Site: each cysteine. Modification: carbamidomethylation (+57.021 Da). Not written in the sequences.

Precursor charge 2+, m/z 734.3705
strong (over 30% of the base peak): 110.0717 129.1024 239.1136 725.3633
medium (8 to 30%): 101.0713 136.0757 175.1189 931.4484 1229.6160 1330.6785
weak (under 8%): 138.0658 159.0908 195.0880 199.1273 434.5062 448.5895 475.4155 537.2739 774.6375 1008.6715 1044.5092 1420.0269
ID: HTGQIWVLENDR (prob. 0.90)
PTMs: none | Error: -0.1 ppm | Bond coverage: 4 of 11 | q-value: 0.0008 | Neutral mass: 1466.726 Da | Order not shown by the fragments: G3-I5, W6-D11
Annotated peaks:
175.1189	y1
931.4484	y7
1229.6160	y10
1330.6785	y11
239.1136	b2
537.2739	b5
725.3633	prec-H2O++
101.0713	imm(Q)
110.0717	imm(H)
159.0908	imm(W)

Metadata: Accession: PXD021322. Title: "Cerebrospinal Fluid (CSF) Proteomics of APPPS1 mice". Sample species: Mus musculus. Sample conditions: material: cerebrospinal fluid; time: adult. Cleaved with trypsin. Instrument and fragmentation method: Q Exactive, HCD.